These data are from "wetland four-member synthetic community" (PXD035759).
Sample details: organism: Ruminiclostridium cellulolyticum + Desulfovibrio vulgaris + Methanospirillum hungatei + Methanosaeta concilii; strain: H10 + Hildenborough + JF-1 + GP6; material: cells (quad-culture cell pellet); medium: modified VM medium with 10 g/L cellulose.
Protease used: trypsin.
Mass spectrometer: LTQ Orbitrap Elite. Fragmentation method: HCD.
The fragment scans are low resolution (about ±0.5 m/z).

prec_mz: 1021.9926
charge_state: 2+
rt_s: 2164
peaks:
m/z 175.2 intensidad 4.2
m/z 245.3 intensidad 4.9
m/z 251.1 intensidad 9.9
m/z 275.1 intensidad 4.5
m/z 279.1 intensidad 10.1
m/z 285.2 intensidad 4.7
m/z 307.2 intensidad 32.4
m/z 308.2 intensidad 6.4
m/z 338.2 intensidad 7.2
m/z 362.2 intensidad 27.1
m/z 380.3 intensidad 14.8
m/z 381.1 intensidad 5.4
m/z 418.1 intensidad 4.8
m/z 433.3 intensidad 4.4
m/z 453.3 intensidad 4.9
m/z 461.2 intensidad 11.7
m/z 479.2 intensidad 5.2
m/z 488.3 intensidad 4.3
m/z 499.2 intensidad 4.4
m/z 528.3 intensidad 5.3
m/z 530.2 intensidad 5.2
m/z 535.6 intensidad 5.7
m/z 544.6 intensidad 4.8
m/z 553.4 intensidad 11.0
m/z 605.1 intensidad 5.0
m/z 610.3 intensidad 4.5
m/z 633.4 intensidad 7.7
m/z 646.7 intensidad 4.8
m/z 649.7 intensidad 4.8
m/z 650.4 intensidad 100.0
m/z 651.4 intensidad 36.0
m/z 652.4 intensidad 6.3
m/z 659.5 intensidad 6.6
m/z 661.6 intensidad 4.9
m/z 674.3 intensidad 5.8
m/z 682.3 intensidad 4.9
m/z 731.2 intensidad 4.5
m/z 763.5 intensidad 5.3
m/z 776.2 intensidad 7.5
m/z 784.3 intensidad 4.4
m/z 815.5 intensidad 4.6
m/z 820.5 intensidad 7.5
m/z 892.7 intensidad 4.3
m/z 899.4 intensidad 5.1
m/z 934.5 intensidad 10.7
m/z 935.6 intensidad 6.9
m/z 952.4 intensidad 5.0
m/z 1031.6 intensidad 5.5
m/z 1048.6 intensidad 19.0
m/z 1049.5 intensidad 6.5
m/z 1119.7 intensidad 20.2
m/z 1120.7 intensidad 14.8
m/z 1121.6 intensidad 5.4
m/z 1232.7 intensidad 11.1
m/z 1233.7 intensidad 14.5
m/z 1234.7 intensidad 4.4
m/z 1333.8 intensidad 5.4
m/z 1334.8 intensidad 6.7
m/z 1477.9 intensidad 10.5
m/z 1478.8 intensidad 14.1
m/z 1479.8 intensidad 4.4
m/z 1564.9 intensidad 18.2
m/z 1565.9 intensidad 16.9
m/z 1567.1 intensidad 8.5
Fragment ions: 175.2 -> y1, 338.2 -> y2, 553.4 -> y4, 650.4 -> y5, 763.5 -> y6, 820.5 -> y7, 934.5 -> y8, 1048.6 -> y9, 1119.7 -> y10, 1232.7 -> y11, 1333.8 -> y12, 1477.9 -> y14, 1564.9 -> y15, 279.1 -> b2, 380.3 -> b3, 479.2 -> b4, 633.4 -> y5-NH3, 1031.6 -> y9-NH3, 362.2 -> b3-H2O, 461.2 -> b4-H2O, 251.1 -> a2, 381.1 -> b3 M+1, 651.4 -> y5 M+1, 935.6 -> y8 M+1, 1049.5 -> y9 M+1, 1120.7 -> y10 M+1, 1565.9 -> y15 M+1
Putative IDs: {"DYTVSGSTLANNGIPSQYR": "firm"}
Modified residues: none | Monoisotopic mass: 2041.9705 Da | Bonds covered: 15 of 18 | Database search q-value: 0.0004 | Protein match: cellulase (Ccel_2017, B8I3M0) | Protein's organism: Ruminiclostridium cellulolyticum | Observed mass: 2041.971 Da